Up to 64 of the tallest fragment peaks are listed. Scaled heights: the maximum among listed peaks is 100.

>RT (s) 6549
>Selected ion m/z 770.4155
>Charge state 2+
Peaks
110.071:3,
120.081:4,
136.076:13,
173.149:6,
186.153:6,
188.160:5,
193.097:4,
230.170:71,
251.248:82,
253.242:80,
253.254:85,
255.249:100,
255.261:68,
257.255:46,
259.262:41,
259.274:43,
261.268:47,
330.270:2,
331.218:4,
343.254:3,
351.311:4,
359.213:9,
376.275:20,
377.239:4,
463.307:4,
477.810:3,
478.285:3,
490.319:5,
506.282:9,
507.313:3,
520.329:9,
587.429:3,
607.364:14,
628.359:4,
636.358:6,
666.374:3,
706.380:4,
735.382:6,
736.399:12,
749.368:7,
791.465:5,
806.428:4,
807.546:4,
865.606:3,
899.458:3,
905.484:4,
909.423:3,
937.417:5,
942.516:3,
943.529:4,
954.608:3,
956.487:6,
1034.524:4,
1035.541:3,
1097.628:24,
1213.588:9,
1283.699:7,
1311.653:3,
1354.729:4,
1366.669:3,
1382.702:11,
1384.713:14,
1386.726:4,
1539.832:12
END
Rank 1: [TMT6plex]-FEQDGMLNK[TMT6plex] - good, 90%
Monoisotopic mass: 1538.8169 Da
Error: -0.3 ppm
Backbone bonds with an ion: 5 of 8
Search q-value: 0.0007
Protein match: 45 kDa calcium-binding protein (MGAL_10B057491, A0A8B6DSQ5)
Organism: Mytilus galloprovincialis
What each peak is: 376.275 y(1), 490.319 y(2), 791.465 y(5), 377.239 b(1), 506.282 b(2), 749.368 b(4), 359.213 y(4)-NH3 2+, 478.285 a(2), 1539.832 parent, 120.081 imm F, 230.170 whole tag
Looks chimeric with: [TMT6plex]-K[TMT6plex]FTFNGEAGYESGSK[TMT6plex] (3+), giving 463.307 y(2), 520.329 y(3), 607.364 y(4), 956.487 y(7), 1213.588 y(10)

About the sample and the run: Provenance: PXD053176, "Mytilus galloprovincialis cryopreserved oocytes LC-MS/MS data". Origin (species): Mytilus galloprovincialis. Proteolysis was carried out with trypsin. Acquisition instrument: LTQ Orbitrap Elite.